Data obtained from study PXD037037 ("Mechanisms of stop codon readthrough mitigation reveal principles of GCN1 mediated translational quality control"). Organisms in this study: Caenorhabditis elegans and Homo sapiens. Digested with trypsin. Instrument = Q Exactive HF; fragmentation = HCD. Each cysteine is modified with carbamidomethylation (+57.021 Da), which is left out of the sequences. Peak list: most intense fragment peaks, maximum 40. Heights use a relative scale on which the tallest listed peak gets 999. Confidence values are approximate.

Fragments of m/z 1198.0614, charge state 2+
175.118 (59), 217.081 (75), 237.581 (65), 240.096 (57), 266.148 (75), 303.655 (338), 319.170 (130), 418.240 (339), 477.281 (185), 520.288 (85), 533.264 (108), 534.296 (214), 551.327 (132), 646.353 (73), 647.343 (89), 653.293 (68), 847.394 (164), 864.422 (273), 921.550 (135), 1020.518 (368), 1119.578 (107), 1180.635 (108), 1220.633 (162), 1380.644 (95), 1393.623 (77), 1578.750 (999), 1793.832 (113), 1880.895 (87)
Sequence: VASEQSSQPTCTVGVW(diox)IDVGSR
Confidence: 0.90
Modified residues: dioxidation on W16; Calculated mass: 2394.1122 Da; Mass error: -1.6 ppm; Intensity explained: 66%; Source protein: Cytochrome b-c1 complex subunit 1, mitochondrial (UQCRC1, P31930); Organism: Homo sapiens
Fragment assignments: y1 175.118; y3 319.170; y4 418.240; y5 533.264; y6 646.353; y7 864.422; y9 1020.518; y10 1119.578; y11 1220.633; y12 1380.644; y14 1578.750; y16 1793.832; y17 1880.895; y7-NH3 847.394; int SE 217.081